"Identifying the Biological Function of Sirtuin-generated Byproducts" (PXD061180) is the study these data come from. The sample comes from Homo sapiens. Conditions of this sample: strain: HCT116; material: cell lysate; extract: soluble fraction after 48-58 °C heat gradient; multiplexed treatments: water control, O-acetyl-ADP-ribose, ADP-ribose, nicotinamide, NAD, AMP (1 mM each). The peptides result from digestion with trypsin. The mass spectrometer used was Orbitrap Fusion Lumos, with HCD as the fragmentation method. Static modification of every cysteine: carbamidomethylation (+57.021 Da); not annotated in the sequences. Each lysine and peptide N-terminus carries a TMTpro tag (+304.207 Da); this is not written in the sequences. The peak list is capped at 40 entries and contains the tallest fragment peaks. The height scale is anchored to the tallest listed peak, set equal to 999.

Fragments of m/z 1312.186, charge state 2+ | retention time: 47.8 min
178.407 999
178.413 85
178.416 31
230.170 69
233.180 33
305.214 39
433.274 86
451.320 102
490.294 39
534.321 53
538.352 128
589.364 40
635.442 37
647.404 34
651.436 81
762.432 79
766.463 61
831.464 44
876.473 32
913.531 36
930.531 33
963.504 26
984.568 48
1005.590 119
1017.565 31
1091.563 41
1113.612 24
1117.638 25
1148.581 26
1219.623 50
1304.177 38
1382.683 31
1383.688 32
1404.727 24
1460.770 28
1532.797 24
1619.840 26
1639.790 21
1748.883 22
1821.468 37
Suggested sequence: QTIDNSQGAYQEAFDISK, probability 90%
Modified residues: only the fixed ones
Chemical formula: C102[13C]14H181N25[15N]4O39
Calculated monoisotopic mass: 2622.3423 Da
Matched intensity: 38%
From protein: 14-3-3 protein theta (YWHAQ, P27348)
Protein positions: 140-157
Taxon: Homo sapiens
Observed mass: 2622.357 Da
Residues whose order the peaks leave open: none
Labelled peaks: 451.320 y1, 538.352 y2, 651.436 y3, 766.463 y4, 913.531 y5, 984.568 y6, 1113.612 y7, 1404.727 y9, 1532.797 y11, 433.274 b1, 534.321 b2, 647.404 b3, 762.432 b4, 876.473 b5, 963.504 b6, 1091.563 b7, 1148.581 b8, 1219.623 b9, 1382.683 b10, 1639.790 b12, 305.214 tag ion, 1383.688 b10 isotope